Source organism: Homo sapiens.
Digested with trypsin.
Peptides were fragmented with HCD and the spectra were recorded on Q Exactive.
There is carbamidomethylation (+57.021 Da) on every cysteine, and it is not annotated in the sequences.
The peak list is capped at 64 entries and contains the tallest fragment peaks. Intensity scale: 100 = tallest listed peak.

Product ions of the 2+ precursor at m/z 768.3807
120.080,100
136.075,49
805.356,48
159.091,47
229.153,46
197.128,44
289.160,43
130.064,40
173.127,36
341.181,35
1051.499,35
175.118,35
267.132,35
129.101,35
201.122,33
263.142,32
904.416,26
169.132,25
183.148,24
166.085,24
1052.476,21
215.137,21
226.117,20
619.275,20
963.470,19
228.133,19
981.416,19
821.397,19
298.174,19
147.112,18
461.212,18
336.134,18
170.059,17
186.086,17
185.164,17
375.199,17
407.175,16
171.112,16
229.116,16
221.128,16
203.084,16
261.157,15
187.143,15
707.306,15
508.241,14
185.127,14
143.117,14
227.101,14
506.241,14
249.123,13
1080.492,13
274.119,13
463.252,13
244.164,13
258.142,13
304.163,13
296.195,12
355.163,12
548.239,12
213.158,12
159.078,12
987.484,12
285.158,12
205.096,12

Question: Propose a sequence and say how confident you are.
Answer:
#1 GGLGSIFVWASGN(deam)GGR, probability 0.98

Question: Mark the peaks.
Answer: 175.12 -> y1, 289.16 -> y3, 461.21 -> y5, 548.24 -> y6, 619.28 -> y7, 805.36 -> y8, 904.42 -> y9, 1051.50 -> y10, 228.13 -> b3, 285.16 -> b4, 258.14 -> internal-LGS, 120.08 -> Imm-F, 159.09 -> Imm-W

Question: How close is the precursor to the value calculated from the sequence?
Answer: Error in ppm: -3.9 (calculated m/z 768.3837).

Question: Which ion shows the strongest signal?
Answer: m/z 120.080 is assigned as Imm-F, that is, the immonium ion of phenylalanine.

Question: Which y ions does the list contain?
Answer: y1, y3, y5, y6, y7, y8, y9 and y10.

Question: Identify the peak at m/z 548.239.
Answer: mz=548.239; ion=y6; description=the last 6 residues (SGNGGR), charge 1+